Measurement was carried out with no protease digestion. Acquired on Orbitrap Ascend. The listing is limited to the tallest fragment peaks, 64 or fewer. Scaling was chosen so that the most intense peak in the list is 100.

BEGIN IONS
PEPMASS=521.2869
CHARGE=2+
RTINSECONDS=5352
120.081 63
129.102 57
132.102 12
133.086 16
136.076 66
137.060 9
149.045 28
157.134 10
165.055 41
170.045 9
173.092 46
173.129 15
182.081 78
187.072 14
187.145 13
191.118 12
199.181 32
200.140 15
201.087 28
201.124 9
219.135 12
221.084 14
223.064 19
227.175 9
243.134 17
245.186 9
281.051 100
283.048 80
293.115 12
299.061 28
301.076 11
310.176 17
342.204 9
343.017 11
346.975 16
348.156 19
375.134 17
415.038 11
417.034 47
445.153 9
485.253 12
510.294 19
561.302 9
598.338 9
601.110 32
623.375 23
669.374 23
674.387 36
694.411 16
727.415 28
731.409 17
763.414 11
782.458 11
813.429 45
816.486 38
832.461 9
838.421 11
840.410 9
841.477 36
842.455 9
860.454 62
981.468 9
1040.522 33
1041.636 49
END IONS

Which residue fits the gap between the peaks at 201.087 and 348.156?
Subtraction gives 147.069, which matches the residue mass of phenylalanine (F) (147.068).

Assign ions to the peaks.
y1 (182.081); Y immonium (136.076); F immonium (120.081); a2 (173.092); y7 (841.477); b2 (201.087); y5 (623.375); y4 (510.294); b3 (348.156); y2 (310.176); y6 (694.411)

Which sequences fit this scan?
AEFAISIKY
ID confidence: 0.99
Close rivals: n/a

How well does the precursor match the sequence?
m/z (calc) = 521.2844; error = +4.8 ppm.

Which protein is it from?
Proto-oncogene vav (VAV1, P15498), residues 703 to 711.

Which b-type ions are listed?
b2 and b3.

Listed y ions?
y1, y2, y4, y5, y6 and y7.